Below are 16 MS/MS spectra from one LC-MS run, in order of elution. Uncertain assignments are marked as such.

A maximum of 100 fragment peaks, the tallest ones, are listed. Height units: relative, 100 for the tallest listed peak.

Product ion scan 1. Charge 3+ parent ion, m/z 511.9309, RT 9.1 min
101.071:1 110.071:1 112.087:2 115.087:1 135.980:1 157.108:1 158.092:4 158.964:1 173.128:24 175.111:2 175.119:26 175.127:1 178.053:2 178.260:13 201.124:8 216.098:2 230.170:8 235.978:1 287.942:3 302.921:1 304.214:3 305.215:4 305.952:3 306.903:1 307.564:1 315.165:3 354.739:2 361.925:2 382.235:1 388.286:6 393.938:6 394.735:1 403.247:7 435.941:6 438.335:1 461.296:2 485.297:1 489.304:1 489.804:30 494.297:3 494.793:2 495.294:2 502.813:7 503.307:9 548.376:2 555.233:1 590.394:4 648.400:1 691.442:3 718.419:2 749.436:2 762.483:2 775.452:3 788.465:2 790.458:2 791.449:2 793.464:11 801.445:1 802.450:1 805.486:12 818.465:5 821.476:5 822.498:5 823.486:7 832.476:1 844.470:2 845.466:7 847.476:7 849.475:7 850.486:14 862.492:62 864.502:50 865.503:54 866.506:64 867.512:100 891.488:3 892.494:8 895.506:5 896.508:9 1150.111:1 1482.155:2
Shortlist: no confident match

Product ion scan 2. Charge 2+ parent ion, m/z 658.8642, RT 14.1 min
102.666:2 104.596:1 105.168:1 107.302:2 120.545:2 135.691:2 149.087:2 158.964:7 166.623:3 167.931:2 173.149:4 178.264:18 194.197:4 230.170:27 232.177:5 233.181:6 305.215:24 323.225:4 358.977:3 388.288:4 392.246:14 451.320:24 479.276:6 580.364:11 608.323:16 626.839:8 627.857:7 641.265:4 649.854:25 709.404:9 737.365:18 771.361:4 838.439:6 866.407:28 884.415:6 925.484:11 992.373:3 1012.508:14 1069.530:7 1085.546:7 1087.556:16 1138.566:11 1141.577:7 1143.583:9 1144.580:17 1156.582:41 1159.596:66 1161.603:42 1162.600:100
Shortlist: unidentified

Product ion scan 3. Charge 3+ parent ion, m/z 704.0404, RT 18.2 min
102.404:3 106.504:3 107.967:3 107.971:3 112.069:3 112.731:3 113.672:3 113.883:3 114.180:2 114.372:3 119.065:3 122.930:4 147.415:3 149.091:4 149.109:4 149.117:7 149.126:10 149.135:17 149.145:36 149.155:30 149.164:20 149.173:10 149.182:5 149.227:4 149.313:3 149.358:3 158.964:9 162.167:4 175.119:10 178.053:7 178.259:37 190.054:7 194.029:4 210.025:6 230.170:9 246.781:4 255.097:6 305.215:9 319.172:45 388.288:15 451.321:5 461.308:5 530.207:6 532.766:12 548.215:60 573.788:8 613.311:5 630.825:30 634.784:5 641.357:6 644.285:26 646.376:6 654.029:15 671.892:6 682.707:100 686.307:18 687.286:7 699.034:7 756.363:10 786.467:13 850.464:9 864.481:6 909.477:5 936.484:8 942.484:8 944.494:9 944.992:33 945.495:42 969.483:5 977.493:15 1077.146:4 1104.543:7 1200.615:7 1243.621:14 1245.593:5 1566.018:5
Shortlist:
1. [Acetyl]-M[Oxidation]EVK[TMTpro]PPPGRPQPDSGR: weak, 40%
2. other: weak, 60%
Fragment ions: 175.119 y1 | 319.172 y3 | 756.363 y7 | 969.483 y9 | 630.825 y12^2 | 190.054 b1 | 850.464 b4 | 573.788 y11-NH3^2 | 1243.621 y12-NH3 | 255.097 b2-CH4SO | 786.467 b4-CH4SO | 682.707 precursor-CH4SO^3 | 305.215 cleaved tag

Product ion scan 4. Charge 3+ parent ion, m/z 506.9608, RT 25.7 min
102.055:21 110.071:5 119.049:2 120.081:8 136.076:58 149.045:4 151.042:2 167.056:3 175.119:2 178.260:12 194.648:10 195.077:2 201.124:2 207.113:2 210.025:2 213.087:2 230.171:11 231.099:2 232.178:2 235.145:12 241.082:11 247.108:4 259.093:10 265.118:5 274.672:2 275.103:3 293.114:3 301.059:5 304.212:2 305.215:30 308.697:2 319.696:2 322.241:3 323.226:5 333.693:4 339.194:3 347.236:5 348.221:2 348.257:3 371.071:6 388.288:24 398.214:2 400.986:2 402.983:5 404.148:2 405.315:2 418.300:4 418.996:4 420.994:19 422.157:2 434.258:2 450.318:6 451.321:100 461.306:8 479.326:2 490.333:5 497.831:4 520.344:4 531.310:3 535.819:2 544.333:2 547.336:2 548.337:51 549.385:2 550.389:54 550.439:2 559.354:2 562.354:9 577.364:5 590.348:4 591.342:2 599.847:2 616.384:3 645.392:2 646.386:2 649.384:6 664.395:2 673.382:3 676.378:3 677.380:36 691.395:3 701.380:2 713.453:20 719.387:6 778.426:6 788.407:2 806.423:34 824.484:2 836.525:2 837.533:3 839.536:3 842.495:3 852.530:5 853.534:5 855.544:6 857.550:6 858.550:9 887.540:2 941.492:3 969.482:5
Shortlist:
1. [TMTpro]-GIDSEVYK[TMTpro]: very weak, 15%
2. [TMTpro]-GIDSEYVK[TMTpro]: very weak, 10%
3. other: moderate, 75%
Fragment ions for the leading candidate: 451.321 y1 | 713.453 y3 | 842.495 y4 | 590.348 b3 | 677.380 b4 | 806.423 b5 | 824.484 y4-H2O | 788.407 b5-H2O | 562.354 a3 | 649.384 a4 | 778.426 a5 | 102.055 imm(E) | 136.076 imm(Y) | 305.215 cleaved tag

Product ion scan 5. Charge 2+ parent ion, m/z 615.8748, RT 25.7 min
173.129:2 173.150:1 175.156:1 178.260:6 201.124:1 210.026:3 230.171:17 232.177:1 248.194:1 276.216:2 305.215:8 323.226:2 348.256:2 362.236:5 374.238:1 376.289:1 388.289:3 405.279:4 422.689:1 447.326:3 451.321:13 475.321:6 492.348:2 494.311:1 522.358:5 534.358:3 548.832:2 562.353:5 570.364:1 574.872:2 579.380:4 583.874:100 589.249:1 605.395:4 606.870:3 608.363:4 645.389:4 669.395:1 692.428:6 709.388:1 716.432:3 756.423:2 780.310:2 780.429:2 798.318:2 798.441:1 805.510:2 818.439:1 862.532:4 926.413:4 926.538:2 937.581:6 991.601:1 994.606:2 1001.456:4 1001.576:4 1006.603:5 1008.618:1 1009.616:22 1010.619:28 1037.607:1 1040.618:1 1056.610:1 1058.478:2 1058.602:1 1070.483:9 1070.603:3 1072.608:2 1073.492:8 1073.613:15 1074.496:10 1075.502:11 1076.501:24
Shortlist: unassigned

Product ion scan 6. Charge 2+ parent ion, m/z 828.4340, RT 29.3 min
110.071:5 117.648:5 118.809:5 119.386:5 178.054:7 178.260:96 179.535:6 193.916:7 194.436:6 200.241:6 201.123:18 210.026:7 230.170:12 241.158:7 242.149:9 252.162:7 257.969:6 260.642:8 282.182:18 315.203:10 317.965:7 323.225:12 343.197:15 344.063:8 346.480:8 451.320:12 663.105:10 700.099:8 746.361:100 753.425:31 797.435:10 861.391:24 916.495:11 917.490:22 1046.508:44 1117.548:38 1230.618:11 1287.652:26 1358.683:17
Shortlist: no confident match

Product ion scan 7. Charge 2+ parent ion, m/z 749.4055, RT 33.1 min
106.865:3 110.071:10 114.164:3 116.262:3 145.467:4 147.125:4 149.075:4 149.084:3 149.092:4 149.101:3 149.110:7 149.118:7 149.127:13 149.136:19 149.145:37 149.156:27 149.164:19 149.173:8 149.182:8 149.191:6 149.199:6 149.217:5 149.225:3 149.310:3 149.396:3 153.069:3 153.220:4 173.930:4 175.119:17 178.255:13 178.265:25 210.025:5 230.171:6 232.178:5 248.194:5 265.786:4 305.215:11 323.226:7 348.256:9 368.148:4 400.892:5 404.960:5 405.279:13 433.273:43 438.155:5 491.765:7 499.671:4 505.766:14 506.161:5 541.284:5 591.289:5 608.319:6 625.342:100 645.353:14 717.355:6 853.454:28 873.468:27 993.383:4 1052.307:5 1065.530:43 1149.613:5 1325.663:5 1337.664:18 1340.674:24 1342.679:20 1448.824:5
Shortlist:
1. [TMTpro]-QPDLDHALER: moderate, 65%
2. other: very weak, 35%
Fragment ions: 175.119 y1 | 625.342 y5 | 853.454 y7 | 1065.530 y9 | 433.273 b1 | 645.353 b3 | 873.468 b5 | 505.766 b6^2 | 541.284 b7^2 | 608.319 y5-NH3 | 405.279 a1 | 110.071 imm(H) | 305.215 cleaved tag

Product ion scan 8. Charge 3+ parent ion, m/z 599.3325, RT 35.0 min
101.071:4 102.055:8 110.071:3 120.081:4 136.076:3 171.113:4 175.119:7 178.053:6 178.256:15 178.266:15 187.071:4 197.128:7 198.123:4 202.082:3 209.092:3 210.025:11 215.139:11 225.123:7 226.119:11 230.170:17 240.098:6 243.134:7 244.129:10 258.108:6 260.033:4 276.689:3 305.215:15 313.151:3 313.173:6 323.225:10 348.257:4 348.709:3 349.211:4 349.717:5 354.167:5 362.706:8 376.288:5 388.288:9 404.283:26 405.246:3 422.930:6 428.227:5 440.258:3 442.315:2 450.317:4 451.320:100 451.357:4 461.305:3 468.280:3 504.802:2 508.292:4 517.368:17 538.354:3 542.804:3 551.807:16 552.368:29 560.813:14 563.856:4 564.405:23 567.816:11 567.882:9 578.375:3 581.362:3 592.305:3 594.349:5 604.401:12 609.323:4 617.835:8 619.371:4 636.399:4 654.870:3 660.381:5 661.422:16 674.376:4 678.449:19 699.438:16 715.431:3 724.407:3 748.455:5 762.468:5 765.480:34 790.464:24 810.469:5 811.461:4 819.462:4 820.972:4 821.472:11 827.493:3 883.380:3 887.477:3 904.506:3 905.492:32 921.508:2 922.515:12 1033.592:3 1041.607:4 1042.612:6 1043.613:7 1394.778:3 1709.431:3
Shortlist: unidentified

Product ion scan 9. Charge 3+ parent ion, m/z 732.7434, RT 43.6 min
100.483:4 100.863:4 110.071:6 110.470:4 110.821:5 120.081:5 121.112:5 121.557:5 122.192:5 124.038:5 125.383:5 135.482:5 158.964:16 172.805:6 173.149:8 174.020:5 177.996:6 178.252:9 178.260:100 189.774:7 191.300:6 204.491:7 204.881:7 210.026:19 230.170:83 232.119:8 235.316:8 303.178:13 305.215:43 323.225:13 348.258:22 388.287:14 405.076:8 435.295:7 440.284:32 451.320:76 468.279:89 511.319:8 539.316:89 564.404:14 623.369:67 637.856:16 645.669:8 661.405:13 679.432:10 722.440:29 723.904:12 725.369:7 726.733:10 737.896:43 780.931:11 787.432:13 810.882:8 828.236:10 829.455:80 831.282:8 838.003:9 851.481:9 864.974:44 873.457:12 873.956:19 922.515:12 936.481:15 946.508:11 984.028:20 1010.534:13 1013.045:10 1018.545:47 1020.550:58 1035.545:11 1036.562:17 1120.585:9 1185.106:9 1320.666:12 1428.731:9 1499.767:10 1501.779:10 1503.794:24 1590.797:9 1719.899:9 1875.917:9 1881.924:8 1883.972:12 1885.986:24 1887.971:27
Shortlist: none found

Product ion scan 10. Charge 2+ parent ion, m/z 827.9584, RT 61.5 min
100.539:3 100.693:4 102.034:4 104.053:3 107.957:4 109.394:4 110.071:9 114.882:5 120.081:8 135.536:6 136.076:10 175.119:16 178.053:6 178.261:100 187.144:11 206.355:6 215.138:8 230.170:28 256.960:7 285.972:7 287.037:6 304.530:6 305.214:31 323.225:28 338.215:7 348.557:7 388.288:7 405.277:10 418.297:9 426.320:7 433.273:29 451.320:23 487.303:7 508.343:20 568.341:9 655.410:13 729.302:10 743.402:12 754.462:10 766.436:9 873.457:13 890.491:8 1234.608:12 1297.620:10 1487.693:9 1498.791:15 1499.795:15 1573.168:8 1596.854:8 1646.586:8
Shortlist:
1. [TMTpro]-QYFEQFGK[TMTpro]: moderate, 70%
2. other: very weak, 30%
Fragment ions: 451.320 y1 | 508.343 y2 | 655.410 y3 | 433.273 b1 | 743.402 b3 | 766.436 y4-NH3 | 405.277 a1 | 568.341 a2 | 120.081 imm(F) | 136.076 imm(Y) | 305.214 cleaved tag

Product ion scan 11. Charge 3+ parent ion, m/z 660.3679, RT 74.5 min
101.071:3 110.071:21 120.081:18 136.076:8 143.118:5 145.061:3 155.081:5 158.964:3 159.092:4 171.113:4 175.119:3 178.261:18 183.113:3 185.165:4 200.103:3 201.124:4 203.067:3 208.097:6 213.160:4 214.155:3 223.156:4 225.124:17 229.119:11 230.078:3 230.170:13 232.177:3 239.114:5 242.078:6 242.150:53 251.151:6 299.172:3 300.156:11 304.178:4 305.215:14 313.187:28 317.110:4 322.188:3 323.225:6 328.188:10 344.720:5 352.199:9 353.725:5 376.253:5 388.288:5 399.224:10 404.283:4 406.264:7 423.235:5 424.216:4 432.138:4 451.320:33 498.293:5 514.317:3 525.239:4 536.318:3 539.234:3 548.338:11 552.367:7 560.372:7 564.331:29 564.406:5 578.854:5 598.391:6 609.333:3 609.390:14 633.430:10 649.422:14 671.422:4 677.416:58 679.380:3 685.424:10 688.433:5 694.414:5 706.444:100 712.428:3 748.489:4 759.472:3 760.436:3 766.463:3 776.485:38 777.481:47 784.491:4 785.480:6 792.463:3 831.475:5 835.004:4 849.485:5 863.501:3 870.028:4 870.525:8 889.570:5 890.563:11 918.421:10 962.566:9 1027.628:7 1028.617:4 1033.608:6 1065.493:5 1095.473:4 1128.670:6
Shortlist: no reliable match

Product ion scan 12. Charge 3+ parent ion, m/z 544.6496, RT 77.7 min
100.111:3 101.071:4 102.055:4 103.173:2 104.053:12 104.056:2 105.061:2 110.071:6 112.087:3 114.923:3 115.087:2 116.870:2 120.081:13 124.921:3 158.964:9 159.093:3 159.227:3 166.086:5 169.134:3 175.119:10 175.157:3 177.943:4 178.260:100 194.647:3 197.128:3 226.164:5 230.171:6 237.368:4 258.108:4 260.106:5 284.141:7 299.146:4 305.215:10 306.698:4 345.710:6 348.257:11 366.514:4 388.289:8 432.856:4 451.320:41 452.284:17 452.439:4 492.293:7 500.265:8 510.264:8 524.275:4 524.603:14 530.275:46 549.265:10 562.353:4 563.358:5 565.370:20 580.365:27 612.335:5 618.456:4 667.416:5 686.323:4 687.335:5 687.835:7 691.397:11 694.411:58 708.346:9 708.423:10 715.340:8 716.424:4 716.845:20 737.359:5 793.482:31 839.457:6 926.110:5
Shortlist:
1. [TMTpro]-FLEVMQEK[TMTpro]: strong, 95%
Fragment ions: 451.320 y1 | 226.164 y1^2 | 580.365 y2 | 708.423 y3 | 839.457 y4 | 452.284 b1 | 565.370 b2 | 694.411 b3 | 793.482 b4 | 562.353 y2-H2O | 691.397 y3-NH3 | 345.710 y3-H2O^2 | 101.071 imm(Q) | 102.055 imm(E) | 104.053 imm(M) | 120.081 imm(F) | 305.215 cleaved tag

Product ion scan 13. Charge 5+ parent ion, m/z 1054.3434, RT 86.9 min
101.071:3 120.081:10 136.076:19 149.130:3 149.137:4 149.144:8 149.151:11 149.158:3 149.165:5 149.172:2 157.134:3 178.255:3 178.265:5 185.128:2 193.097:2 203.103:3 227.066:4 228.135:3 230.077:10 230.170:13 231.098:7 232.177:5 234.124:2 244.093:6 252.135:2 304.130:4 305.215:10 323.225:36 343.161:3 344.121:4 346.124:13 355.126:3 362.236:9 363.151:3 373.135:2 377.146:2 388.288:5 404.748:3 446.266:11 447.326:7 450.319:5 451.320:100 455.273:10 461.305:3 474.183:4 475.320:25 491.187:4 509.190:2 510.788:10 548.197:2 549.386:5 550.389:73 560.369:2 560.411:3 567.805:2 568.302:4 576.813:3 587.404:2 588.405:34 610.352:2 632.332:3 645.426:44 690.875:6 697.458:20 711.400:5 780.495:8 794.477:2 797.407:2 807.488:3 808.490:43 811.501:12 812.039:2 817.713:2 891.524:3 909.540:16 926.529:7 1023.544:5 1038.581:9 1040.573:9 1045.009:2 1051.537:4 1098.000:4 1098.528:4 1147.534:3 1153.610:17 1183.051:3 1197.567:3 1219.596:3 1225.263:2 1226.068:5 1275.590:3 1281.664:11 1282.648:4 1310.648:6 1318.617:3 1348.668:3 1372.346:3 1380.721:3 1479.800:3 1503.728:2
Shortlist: none found

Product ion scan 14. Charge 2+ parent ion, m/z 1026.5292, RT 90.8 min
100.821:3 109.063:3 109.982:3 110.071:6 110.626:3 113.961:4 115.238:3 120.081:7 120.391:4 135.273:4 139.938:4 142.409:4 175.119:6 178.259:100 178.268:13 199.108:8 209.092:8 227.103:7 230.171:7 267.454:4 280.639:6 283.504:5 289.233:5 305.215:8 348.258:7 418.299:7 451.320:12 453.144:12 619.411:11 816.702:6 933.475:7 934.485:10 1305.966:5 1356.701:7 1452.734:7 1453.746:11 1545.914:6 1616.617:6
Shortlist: no confident match

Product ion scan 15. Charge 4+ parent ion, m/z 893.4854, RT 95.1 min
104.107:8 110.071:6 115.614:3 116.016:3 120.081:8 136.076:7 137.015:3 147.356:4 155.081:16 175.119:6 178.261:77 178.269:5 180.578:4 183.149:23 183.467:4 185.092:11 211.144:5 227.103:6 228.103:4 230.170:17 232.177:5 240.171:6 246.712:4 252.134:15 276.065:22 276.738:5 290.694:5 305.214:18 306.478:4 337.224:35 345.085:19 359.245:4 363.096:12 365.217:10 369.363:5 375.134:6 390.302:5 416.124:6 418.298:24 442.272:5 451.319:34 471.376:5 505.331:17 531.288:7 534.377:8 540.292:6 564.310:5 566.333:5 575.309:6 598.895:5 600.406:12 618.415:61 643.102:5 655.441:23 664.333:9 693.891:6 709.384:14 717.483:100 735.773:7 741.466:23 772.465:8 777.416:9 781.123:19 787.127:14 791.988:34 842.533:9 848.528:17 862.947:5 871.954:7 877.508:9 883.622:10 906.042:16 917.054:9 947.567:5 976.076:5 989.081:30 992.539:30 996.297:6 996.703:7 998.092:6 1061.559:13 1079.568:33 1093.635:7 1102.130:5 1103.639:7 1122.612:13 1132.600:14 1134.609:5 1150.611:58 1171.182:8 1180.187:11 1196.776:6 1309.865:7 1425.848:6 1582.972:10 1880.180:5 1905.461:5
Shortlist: no reliable match
Seems to contain ions of: [TMTpro]-LSLVC[Carbamidomethyl]DSAPGPITM[Oxidation]DLTGDLEALK[TMTpro]K[TMTpro] (4+), giving 451.319 y1 | 505.331 b2 | 618.415 b3 | 717.483 b4 | 877.508 b5 | 883.622 y2 | 992.539 b6 | 996.703 y3 | 1079.568 b7 | 1150.611 b8 | 1309.865 y6 | 1582.972 y9

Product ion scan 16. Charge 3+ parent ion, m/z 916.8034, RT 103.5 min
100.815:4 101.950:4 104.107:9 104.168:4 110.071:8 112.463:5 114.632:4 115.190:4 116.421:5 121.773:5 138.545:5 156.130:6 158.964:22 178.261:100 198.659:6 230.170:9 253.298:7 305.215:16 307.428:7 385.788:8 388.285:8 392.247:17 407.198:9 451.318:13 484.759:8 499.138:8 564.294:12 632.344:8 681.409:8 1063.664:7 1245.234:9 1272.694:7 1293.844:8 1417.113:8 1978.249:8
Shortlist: unidentified

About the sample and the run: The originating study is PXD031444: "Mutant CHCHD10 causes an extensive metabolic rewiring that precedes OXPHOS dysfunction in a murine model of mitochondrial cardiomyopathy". The biological material was derived from Mus musculus. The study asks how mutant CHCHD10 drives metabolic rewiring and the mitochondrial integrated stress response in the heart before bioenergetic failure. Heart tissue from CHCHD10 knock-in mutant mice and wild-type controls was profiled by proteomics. Sample conditions: material: heart. Cleaved with trypsin. These are HCD spectra acquired on Orbitrap Fusion Lumos.